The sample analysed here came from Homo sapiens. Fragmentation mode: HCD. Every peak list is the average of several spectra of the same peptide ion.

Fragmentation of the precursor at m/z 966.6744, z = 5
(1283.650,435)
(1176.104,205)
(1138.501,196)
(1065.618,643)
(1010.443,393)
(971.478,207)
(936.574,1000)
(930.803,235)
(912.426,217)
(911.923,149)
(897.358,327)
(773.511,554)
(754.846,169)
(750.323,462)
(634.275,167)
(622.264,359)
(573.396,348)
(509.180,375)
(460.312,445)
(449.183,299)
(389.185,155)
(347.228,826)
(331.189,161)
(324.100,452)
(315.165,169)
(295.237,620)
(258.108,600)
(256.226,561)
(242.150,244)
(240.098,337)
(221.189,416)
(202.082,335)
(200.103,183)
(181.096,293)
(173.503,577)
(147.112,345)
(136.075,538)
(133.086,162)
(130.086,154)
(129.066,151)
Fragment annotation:
130.086 y1-NH3
136.075 imm. Y
147.112 y1
200.103 int AQ
202.082 int SN
240.098 int QE-H2O
242.150 int QL
258.108 int QE
315.165 int ISN
324.100 b2
347.228 y3
389.185 int LQM[Oxidation]
460.312 y4
509.180 b4
573.396 y5
622.264 b5
750.323 b6
773.511 y7
897.358 b7
936.574 y8
1010.443 b8
1065.618 y9
1138.501 b9
1283.650 y21^2
Leading candidate: YC[Carbamidomethyl]GQLQM[Oxidation]IQEQISNLEAQITDVRQEIEC[Carbamidomethyl]QNQEYSLLLSIK
P(correct): 90%
Could also be: none found
PTMs: carbamidomethylation on C2, oxidation on M7 and carbamidomethylation on C28; Formula: C205H334N56O72S3; Calculated mass: 4828.3358 Da; Share of listed intensity explained: 68%; Protein: Keratin, type I cytoskeletal 9 (KRT9, P35527); Position in protein: 405-444; Order taken from the database: Y1-C2, G3-Q4, E10-I19, T20-Q31, S34-L35, S38-I39